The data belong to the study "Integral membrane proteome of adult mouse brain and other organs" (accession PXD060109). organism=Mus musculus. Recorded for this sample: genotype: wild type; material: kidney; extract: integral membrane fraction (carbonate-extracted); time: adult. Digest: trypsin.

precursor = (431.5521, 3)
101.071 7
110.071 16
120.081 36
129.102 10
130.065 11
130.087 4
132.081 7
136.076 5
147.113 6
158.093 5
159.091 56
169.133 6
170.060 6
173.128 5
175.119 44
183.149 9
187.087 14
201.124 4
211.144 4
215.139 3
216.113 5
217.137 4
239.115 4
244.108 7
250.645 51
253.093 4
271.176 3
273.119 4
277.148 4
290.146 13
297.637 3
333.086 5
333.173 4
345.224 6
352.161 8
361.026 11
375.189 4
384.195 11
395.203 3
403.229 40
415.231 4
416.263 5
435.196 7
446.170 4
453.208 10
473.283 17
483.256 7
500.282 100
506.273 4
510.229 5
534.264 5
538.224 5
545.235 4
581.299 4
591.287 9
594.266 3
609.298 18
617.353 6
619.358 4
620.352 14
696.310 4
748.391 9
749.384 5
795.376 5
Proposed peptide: IC(cam)DGVQFGAGIR
Assignment confidence: 0.99
Next best: none in contention
Molecular formula: C55H89N17O17S | Calculated monoisotopic mass: 1291.6343 Da | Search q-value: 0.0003 | Protein: Sorting and assembly machinery component 50 homolog (Samm50, Q8BGH2) | Position in protein: 456-467 | Taxon: Mus musculus | Neutral mass: 1291.634 Da | Residues whose order the peaks leave open: I1-G4, G10-I11
Interpreted peaks: 175.12 is y(1), 345.22 is y(3), 416.26 is y(4), 473.28 is y(5), 620.35 is y(6), 446.17 is b(4), 545.24 is b(5), 158.09 is y(1)-NH3, 271.18 is y(2)-NH3, 101.07 is Imm-Q, 120.08 is Imm-F
Further peaks fit a co-eluting peptide: VDHTVGWPLDR, charge 3, m/z 432.22; its peaks: 290.15 is y(2), 352.16 is b(3), 403.23 is y(3), 453.21 is b(4), 500.28 is y(4), 609.30 is b(6), 795.38 is b(7)